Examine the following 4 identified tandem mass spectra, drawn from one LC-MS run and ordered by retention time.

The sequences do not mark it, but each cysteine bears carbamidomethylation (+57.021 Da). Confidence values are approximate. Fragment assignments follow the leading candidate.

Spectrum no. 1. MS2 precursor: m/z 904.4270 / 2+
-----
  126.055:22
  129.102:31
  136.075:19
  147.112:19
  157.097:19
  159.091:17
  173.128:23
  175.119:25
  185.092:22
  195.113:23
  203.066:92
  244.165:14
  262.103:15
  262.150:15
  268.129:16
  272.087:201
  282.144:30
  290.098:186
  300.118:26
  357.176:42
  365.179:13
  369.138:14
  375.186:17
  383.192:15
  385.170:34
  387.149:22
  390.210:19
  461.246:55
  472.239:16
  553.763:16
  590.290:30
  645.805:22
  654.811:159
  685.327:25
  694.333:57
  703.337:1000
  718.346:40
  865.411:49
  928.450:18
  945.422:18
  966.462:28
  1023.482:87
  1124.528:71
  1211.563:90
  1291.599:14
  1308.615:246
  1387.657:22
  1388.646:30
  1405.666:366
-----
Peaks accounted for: 157.097 int(PS-28); 175.119 y1; 185.092 int(PS); 195.113 int(PP); 203.066 b2; 262.103 a3; 262.150 y2; 272.087 b3-18; 282.144 int(PPS); 290.098 b3; 383.192 int(PPST); 385.170 b4-18; 390.210 y3; 461.246 y4; 553.763 y10-18^2+; 590.290 y5; 645.805 y12-18^2+; 654.811 y12^2+; 694.333 y13-18^2+; 703.337 y13^2+; 718.346 y6; 865.411 y7; 966.462 y8; 1023.482 y9; 1124.528 y10; 1211.563 y11; 1291.599 y12-17; 1308.615 y12; 1387.657 y13-18; 1388.646 y13-17; 1405.666 y13
Proposed peptide: SDSLPPSTGTFQEAQSR (prob. 0.99)
Formula: C75H118N22O30 | Precursor error: +0.6 ppm | Bonds covered: 15 of 16 | Source protein: Talin-1 (TLN1, Q9Y490) | Neutral mass: 1806.839 Da | Residues the ladder does not order: S1-D2

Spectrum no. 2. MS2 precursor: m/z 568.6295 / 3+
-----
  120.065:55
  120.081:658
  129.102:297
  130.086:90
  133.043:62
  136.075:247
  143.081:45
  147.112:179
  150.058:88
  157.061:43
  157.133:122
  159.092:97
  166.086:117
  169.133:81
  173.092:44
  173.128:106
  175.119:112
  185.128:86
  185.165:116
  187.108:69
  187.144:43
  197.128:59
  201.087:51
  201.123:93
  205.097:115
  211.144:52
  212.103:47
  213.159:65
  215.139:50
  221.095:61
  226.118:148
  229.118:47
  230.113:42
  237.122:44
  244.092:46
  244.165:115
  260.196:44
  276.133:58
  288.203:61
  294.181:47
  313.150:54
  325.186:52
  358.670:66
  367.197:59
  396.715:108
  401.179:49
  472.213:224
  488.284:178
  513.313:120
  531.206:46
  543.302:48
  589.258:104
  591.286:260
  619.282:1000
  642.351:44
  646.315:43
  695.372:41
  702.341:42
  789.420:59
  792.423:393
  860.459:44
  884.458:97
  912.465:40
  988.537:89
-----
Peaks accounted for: 120.081 imm. F; 129.102 y1-18; 130.086 y1-17; 136.075 imm. Y; 147.112 y1; 169.133 int(PV-28); 173.092 int(EA-28); 173.128 int(SL-28); 197.128 int(PV); 201.087 int(EA); 201.123 int(SL); 226.118 int(PQ); 294.181 int(PPV); 313.150 int(PQS); 325.186 int(VPQ); 358.670 b6^2+; 367.197 y3; 396.715 y7^2+; 401.179 b3; 472.213 b4; 543.302 y10^2+; 591.286 a5; 619.282 b5; 646.315 int(PQSLGY); 695.372 y6; 792.423 y7; 988.537 y9
Proposed peptide: RDEAFPPVPQSLGYK (prob. 0.99)
Formula: C78H118N20O23 | Precursor error: -0.7 ppm | Bonds covered: 8 of 14 | Source protein: Calpain-1 catalytic subunit (CAPN1, P07384) | Neutral mass: 1702.867 Da | Residues the ladder does not order: R1-E3, P7-V8, Q10-L12, G13-Y14

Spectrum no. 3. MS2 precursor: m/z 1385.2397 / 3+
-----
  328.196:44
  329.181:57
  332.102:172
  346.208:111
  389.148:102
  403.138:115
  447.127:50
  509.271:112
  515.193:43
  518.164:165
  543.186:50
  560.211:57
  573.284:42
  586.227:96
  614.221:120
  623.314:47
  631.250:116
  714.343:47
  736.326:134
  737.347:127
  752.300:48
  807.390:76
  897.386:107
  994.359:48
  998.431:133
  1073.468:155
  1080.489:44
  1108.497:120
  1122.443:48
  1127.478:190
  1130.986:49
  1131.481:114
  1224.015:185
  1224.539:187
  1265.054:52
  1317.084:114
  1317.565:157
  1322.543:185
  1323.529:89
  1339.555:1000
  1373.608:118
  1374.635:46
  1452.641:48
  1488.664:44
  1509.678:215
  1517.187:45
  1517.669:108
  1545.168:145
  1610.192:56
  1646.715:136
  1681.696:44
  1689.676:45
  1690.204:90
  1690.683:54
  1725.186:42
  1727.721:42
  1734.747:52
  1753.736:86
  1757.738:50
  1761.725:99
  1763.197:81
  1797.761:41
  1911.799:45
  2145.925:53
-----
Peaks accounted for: 328.196 y3-18; 329.181 y3-17; 332.102 int(CGN); 346.208 y3; 389.148 b3; 403.138 int(CGNA); 447.127 int(DCGN); 509.271 y4; 543.186 b5-17; 560.211 b5; 614.221 b6-17; 623.314 y5; 631.250 b6; 737.347 y6; 897.386 y7; 998.431 y8; 1073.468 y18^2+; 1127.478 y9; 1130.986 y19^2+; 1131.481 y19^2+ isotope; 1224.015 y20^2+; 1265.054 y21-17^2+; 1317.084 y22^2+; 1322.543 b24^2+; 1339.555 y11; 1373.608 y23^2+; 1452.641 y12; 1509.678 y13; 1545.168 y27^2+; 1646.715 y14; 1757.738 y15-17; 1761.725 y31^2+; 2145.925 y18
Proposed peptide: IDCGNAGSCEGGNDLSVWDYAHQHGIPDETCNNYQAK picked at isotope +1 (prob. 0.85)
Formula: C171H250N52O64S3 | Bonds covered: 20 of 36 | Source protein: Cathepsin Z (CTSZ, Q9UBR2) | Neutral mass: 4152.697 Da (M+1 peak) | Residues the ladder does not order: I1-C3, G4-N5, G7-E10, G11-D14, S16-V17, Y20-Q23, P27-D28, Q35-K37

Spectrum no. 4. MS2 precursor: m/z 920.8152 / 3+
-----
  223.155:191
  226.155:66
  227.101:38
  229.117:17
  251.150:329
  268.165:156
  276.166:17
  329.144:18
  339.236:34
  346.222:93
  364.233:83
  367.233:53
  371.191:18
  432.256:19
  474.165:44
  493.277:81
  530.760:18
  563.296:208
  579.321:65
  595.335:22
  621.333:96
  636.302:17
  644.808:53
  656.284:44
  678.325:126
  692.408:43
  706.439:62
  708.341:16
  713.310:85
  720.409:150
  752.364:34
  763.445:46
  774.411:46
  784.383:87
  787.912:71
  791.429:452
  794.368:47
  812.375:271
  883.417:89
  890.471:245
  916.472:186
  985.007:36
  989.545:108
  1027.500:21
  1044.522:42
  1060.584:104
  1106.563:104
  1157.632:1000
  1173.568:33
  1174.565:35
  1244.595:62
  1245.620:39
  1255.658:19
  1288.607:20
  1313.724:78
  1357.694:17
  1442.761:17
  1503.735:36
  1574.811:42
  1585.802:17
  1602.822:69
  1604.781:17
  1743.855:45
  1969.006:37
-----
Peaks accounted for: 223.155 a2; 226.155 int(PK); 229.117 int(ID); 251.150 b2; 268.165 int(VAP); 346.222 b3-18; 364.233 b3; 367.233 int(VPAV); 371.191 int(LEQ); 432.256 y4; 493.277 b4; 563.296 y5; 579.321 y11^2+; 621.333 b5; 656.284 int(PKGDEE); 678.325 y6; 692.408 a6; 720.409 b6; 752.364 b14^2+; 763.445 a7; 774.411 b7-17; 791.429 b7; 890.471 y8; 985.007 b19^2+; 989.545 y9; 1060.584 y10; 1157.632 y11; 1313.724 y13; 1442.761 y14; 1503.735 b14; 1574.811 a15; 1585.802 b15-17; 1602.822 b15; 1743.855 y17
Proposed peptide: HLLEQVAPKGDEEGVPAVVIDMSGLR picked at isotope +1 (prob. 0.90)
Formula: C120H199N33O39S | Bonds covered: 18 of 25 | Source protein: Plastin-2 (LCP1, P13796) | Neutral mass: 2759.424 Da (M+1 peak) | Residues the ladder does not order: H1-L2, P8-K9, G10-E12, S23-R26

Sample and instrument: The analysed material came from Homo sapiens. Proteomic study of a single rheumatoid arthritis patient with inadequate response to DMARDs, sampled before and after 4 months of IL6 receptor inhibition with tocilizumab. Five leukocyte populations (CD14, CD4, CD8, CD19, CD56) were isolated by positive enrichment and profiled, with three replicate runs per population and time point. Recorded for this sample: clinical group: rheumatoid arthritis; material: CD14+ monocytes; treatment: tocilizumab; time: 4 months; method: LC-MS/MS Q Exactive. Fragmentation used: HCD.